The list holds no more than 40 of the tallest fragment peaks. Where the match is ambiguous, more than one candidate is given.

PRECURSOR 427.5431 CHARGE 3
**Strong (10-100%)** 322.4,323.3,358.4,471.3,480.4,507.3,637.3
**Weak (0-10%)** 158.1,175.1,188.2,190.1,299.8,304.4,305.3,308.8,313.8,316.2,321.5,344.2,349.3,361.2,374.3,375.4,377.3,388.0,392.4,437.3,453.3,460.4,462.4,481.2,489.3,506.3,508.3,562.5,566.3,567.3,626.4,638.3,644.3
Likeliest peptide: (itraq8)-SDHAEDFR 99%
Modified residues: an iTRAQ 8-plex tag on the N-terminus
Theoretical neutral mass: 1279.6100 Da
Precursor error: -2.0 ppm
Bonds covered: 5 of 7
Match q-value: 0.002
Neutral mass: 1279.607 Da
Cleavage: one end was not made by the enzyme
Fragment annotation: y2 (322.4) | y3 (437.3) | y4 (566.3) | y5 (637.3) | y6²⁺ (388.0) | b2 (507.3) | b3 (644.3) | b4²⁺ (358.4) | b6²⁺ (480.4) | y2-NH3 (305.3) | b3-H2O²⁺ (313.8) | b4-H2O²⁺ (349.3) | b6-H2O²⁺ (471.3) | b2 iso1 (508.3) | y4 iso1 (567.3) | y5 iso1 (638.3)

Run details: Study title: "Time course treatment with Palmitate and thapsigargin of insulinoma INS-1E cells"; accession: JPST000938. This sample is of Rattus rattus origin. The sample: material: INS-1E insulinoma cells; strain: INS-1E. Peptides were generated by digestion with trypsin. Recorded with CID fragmentation (instrument: LTQ Orbitrap Velos). MS2 resolution: low (0.5 m/z tolerance).